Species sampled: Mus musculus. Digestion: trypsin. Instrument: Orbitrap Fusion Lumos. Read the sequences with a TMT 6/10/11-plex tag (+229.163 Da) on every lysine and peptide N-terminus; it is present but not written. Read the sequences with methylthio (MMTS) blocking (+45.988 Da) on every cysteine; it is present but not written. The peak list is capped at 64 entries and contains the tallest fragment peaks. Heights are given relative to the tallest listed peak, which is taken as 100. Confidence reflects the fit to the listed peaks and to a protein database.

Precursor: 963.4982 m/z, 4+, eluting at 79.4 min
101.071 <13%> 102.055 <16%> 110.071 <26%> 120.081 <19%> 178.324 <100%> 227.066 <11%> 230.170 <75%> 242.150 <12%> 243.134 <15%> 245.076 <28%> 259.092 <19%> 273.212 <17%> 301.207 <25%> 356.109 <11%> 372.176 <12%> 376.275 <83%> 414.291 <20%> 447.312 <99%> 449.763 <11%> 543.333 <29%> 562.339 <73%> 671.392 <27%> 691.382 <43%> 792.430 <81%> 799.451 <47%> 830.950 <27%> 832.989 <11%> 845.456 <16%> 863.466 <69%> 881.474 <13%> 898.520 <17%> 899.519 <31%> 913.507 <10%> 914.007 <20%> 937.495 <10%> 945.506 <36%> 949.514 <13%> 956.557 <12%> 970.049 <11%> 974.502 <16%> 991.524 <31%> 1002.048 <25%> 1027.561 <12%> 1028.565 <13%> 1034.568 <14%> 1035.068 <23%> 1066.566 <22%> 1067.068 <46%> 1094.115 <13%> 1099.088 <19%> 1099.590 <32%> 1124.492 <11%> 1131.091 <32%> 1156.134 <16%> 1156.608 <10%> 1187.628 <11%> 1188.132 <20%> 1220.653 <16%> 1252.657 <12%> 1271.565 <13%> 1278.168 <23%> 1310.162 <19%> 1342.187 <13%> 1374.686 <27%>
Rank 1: ALEQQVEEM(+15.99)KTQLEELEDELQATEDAK
ID confidence: near certain, 99%
PTMs: oxidation on M9
Monoisotopic mass: 3849.9650 Da
Explained intensity: 68%
Bonds covered: 22 of 26
Protein: Myosin-9 (Myh9, Q8VDD5)
Measured neutral mass: 3849.964 Da
Interpreted peaks: 447.31 y2+; 376.28 y1+; 792.43 y5+; 230.17 tag ion; 562.34 y3+; 863.47 y6+; 799.45 b5+; 1067.07 b14++ isotope; 691.38 y4+; 945.51 b12++; 1131.09 b15++; 991.52 y7+; 543.33 b3+; 245.08 int(ED); 671.39 b4+; 830.95 b10++; 1002.05 b13++; 301.21 b1+; 1066.57 b14++; 414.29 b2+; 1188.13 b16++ isotope; 259.09 int(EE); 273.21 a1+; 898.52 b6+; 974.50 y7-NH3+; 102.06 imm(E); 845.46 y6-H2O+; 243.13 int(LE); 101.07 imm(Q); 1028.57 b7+ isotope; 881.47 b11++; 372.18 int(LEE); 242.15 int(QL); 1027.56 b7+; 227.07 int(ED-H2O); 1187.63 b16++; 1156.61 b8+